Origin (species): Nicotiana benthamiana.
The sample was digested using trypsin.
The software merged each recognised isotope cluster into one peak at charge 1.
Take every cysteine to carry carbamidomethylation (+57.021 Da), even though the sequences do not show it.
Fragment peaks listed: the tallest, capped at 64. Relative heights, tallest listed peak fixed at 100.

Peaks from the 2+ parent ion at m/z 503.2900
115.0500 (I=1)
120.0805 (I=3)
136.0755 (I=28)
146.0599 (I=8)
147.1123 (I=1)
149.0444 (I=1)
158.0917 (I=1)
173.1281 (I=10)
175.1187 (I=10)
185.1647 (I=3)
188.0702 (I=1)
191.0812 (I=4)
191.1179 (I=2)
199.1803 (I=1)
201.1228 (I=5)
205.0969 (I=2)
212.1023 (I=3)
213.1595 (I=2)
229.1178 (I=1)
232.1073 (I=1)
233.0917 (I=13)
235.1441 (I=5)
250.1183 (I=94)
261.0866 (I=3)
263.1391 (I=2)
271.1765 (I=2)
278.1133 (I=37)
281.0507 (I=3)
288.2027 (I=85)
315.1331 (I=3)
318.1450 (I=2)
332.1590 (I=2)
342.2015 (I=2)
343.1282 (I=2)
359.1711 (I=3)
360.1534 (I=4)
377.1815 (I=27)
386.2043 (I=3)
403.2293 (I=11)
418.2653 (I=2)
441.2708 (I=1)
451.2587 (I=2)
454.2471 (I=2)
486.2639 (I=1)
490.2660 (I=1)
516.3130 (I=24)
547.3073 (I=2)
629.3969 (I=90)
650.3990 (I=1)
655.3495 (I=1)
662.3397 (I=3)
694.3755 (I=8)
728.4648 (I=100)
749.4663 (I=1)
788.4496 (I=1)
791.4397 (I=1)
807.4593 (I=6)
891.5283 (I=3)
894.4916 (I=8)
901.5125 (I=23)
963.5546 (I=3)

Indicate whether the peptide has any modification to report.
The answer is no.

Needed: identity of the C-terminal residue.
Arginine, i.e. R.

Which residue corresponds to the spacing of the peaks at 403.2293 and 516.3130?
The gap equals 113.0837 and corresponds to leucine or isoleucine (L/I), which has a residue mass of 113.0841.

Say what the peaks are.
y1 +R 175.1187
y2 +I 288.2027
y3 +D 403.2293
y4 +I 516.3130
y5 +L 629.3969
y6 +V 728.4648
y7 +Y 891.5283
b2 +NY 278.1133
b3 +V 377.1815
b4 +L 490.2660
y1-NH3 158.0917
y2-NH3 271.1765
y3-NH3 386.2043
b2-NH3 261.0866
b3-H2O 359.1711
b3-NH3 360.1534
a2 250.1183
internal VL-CO 185.1647
internal ID-CO 201.1228
internal VL 213.1595
internal ID 229.1178
internal YV-CO 235.1441
internal YV 263.1391
internal LID 342.2015
internal VLID 441.2708
imm Y 136.0755

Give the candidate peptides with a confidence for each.
NYVLIDIR
Probability correct: 0.99
Alternatives: none

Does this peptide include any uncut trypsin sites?
No missed cleavages.